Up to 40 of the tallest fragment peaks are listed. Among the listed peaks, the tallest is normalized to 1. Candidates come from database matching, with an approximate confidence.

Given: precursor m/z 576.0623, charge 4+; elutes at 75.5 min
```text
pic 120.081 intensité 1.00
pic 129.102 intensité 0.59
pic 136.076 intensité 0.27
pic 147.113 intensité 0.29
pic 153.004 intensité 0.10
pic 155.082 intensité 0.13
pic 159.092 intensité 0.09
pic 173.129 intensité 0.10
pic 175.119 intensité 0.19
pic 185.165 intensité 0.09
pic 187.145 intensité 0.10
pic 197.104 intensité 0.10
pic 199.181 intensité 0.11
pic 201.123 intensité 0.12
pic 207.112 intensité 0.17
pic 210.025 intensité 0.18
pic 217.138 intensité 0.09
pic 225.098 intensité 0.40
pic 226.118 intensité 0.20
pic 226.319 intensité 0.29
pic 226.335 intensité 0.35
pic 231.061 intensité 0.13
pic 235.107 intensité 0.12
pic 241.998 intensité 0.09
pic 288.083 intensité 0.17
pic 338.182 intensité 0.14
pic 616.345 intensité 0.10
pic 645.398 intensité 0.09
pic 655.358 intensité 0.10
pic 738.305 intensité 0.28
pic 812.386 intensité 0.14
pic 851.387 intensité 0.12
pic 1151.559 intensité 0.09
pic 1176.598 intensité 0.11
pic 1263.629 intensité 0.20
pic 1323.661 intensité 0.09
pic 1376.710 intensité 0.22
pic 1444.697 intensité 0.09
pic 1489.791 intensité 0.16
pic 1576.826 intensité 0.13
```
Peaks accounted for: 147.113: y1 +K, 645.398: y5, 655.358: y16(3+), 225.098: b2 +SH, 338.182: b3 +L, 1444.697: b12, 129.102: y1-H2O, 197.104: a2, 136.076: immonium Y
Proposed sequence: SHLMYAVREEVEVLKEQIK (0.90)
Calculated monoisotopic mass: 2300.2199 Da
Stretches of unproven order: S1-H2, M4-E12, V13-L14, K15-I18

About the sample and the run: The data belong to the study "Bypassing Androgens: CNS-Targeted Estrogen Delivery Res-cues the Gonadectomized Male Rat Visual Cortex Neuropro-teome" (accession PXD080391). The biological source of the sample is Rattus norvegicus. The digestion used trypsin. The mass spectrometer used for acquisition was Orbitrap Exploris 480.